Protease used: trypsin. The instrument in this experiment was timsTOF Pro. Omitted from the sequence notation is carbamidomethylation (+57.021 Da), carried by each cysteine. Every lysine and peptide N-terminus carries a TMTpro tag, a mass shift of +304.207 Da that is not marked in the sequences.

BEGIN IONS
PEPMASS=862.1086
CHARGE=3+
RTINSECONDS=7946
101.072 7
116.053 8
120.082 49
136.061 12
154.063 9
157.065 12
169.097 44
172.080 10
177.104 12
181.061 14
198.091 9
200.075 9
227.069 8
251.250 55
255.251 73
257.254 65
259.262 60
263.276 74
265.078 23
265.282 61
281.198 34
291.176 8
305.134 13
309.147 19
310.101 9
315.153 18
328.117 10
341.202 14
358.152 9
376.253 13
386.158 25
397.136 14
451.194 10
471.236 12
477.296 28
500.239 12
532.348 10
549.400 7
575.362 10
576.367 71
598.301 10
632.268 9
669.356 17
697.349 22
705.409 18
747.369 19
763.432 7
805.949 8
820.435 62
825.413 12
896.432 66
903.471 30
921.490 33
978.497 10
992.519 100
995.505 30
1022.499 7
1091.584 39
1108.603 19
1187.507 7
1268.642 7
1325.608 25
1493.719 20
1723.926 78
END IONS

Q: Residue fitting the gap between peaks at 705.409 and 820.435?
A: A gap of 115.026 fits aspartate (D), residue mass 115.027.

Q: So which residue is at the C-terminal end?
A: The residue is arginine (R).

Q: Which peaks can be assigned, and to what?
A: 697.349 (y6), 825.413 (y7 +Q), 896.432 (y8 +A), 995.505 (y9 +V), 1108.603 (y10 +L), 1268.642 (y11 +C), 1493.719 (y14 +PAG), 747.369 (y14²⁺), 376.253 (b1 +A), 477.296 (b2 +T), 576.367 (b3 +V), 705.409 (b4 +E), 820.435 (b5 +D), 921.490 (b6 +T), 992.519 (b7 +A), 1091.584 (b8 +V), 978.497 (y9-NH3), 903.471 (b6-H2O), 169.097 (int. PA), 598.301 (int. PAGCLV), 101.072 (Q immonium), 120.082 (F immonium)

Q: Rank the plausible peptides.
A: ATVEDTAVPAGCLVAQNGGFFR (99%)

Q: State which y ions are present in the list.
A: y6, y7, y8, y9, y10, y11 and y14.